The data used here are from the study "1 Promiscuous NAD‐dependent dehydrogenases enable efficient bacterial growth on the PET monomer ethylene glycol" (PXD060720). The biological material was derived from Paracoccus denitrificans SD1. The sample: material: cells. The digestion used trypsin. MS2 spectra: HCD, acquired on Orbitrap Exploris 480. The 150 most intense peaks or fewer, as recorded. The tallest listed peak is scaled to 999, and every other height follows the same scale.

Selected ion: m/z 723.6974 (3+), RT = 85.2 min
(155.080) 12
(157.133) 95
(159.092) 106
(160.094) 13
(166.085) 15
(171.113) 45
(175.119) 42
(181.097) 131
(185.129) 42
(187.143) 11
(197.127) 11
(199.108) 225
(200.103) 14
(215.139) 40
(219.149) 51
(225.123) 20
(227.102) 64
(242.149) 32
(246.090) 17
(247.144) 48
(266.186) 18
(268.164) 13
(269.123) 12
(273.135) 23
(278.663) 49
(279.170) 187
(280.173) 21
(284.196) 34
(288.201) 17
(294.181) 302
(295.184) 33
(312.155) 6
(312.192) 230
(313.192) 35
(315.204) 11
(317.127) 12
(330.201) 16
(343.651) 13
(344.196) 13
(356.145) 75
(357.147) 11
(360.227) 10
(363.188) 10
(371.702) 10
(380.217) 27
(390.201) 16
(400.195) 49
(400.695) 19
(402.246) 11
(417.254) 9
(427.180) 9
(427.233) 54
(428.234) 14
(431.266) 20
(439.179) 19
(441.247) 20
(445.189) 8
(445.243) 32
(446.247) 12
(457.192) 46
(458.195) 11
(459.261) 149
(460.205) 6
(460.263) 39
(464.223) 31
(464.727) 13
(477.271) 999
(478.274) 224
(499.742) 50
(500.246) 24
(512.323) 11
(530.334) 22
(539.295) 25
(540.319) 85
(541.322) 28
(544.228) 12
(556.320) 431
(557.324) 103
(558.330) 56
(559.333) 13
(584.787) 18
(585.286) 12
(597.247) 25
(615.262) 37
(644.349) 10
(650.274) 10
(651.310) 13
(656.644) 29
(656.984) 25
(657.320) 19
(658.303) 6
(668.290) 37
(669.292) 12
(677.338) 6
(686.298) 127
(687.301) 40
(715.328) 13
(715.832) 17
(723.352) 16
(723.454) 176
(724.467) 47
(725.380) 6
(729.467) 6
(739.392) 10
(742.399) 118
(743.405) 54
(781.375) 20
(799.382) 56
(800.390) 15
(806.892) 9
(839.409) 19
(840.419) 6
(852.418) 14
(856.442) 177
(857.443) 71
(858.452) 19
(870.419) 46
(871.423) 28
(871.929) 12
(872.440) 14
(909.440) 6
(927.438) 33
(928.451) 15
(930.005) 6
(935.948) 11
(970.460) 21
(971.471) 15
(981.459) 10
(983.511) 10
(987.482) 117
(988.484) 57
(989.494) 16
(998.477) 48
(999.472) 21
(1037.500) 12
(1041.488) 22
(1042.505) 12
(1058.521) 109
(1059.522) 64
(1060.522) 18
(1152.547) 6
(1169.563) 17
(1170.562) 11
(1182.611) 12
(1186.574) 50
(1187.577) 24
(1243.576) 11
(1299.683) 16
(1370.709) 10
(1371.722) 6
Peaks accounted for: 175.119 [y(1)], 288.201 [y(2)], 402.246 [y(3)], 556.320 [y(5)], 278.663 [y(5)²⁺], 742.399 [y(6)], 371.702 [y(6)²⁺], 856.442 [y(7)], 987.482 [y(8)], 1058.521 [y(9)], 1186.574 [y(10)], 1370.709 [y(12)], 185.129 [b(2)], 799.382 [b(8)], 870.419 [b(9)], 983.511 [b(10)], 1182.611 [b(12)], 539.295 [y(5)-NH3], 725.380 [y(6)-NH3], 363.188 [y(6)-NH3²⁺], 839.409 [y(7)-NH3], 970.460 [y(8)-NH3], 1041.488 [y(9)-NH3], 1169.563 [y(10)-NH3], 677.338 [y(12)-NH3²⁺], 806.892 [y(15)-NH3²⁺], 935.948 [y(17)-NH3²⁺], 781.375 [b(8)-H2O], 852.418 [b(9)-H2O], 157.133 [a(2)], 269.123 [internal PGN], 317.127 [internal AMN], 356.145 [internal PEE], 445.189 [internal QAMN], 457.192 [internal PEET], 544.228 [internal PEETS], 615.262 [internal PEETSA], 159.092 [immonium W], 160.094 [immonium W 13C], 357.147 [internal PEE 13C], 458.195 [internal PEET 13C], 557.324 [y(5) 13C], 558.330 [y(5) 13C2], 559.333 [y(5) 13C3], 743.405 [y(6) 13C], 800.390 [b(8) 13C], 840.419 [y(7)-NH3 13C], 857.443 [y(7) 13C], 858.452 [y(7) 13C2], 871.423 [b(9) 13C], 971.471 [y(8)-NH3 13C], 988.484 [y(8) 13C], 989.494 [y(8) 13C2], 1059.522 [y(9) 13C], 1060.522 [y(9) 13C2], 1170.562 [y(10)-NH3 13C], 1187.577 [y(10) 13C], 1371.722 [y(12) 13C]
Putative peptide: ALPEETSAALQAMNWPGNIR
Probability correct: 99%
PTMs: none; Molecular formula: C94H149N27O30S; Theoretical neutral mass: 2168.0684 Da; Share of listed intensity explained: 35%; Protein's organism: Paracoccus denitrificans; Neutral mass: 2168.070 Da; Order not shown by the fragments: A1-L2, P3-A8, P16-G17